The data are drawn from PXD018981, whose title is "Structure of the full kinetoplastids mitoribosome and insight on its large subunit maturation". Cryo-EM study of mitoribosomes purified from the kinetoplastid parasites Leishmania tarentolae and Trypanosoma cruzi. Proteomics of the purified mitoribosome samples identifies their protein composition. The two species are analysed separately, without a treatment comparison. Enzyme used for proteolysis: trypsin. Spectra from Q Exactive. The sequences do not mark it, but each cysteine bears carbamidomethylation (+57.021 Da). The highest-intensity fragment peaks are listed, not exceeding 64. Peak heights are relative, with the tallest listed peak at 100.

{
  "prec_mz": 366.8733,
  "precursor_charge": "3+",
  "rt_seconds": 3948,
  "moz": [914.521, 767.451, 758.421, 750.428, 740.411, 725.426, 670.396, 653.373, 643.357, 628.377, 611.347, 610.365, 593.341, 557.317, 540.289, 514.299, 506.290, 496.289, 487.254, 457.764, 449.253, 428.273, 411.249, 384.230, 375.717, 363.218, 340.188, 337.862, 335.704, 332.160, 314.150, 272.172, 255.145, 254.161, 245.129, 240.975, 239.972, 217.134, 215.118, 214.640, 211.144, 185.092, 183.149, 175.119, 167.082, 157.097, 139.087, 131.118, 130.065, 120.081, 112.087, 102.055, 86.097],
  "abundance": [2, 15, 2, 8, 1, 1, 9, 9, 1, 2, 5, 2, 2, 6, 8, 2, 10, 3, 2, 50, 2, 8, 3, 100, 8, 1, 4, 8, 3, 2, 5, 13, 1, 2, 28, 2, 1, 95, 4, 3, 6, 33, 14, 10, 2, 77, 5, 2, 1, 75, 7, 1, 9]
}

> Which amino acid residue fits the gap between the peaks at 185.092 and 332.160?
The gap amounts to 147.068; the matching residue is phenylalanine (F) at residue mass 147.068.

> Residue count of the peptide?
9 residues in total.

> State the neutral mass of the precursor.
1097.598 Da, calculated as (m/z − 1.00728) × 3.

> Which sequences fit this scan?
SPFPLERPR - very strong

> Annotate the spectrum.
y1 +R at 175.119, y2 +P at 272.172, y3 +R at 428.273, y3++ at 214.640, y4 +E at 557.317, y5 +L at 670.396, y5++ at 335.704, y6 +P at 767.451, y6++ at 384.230, y7 +F at 914.521, y7++ at 457.764, y8++ +P at 506.290, y8+++ at 337.862, b2 +SP at 185.092, b3 +F at 332.160, y2-H2O at 254.161, y2-NH3 at 255.145, y3-NH3 at 411.249, y4-NH3 at 540.289, y5-NH3 at 653.373, y6-NH3 at 750.428, y6-NH3++ at 375.717, y7-NH3++ at 449.253, b2-H2O at 167.082, b3-H2O at 314.150, a2 at 157.097, int(PL-CO) at 183.149, int(PL) at 211.144, int(PF-CO) at 217.134, int(PF) at 245.129, int(PLE) at 340.188, int(FPLE) at 487.254, int(PLER) at 496.289, int(PLERP) at 593.341, int(PFPLER) at 740.411, imm(L/I) at 86.097, imm(E) at 102.055, imm(R-NH3) at 112.087, imm(F) at 120.081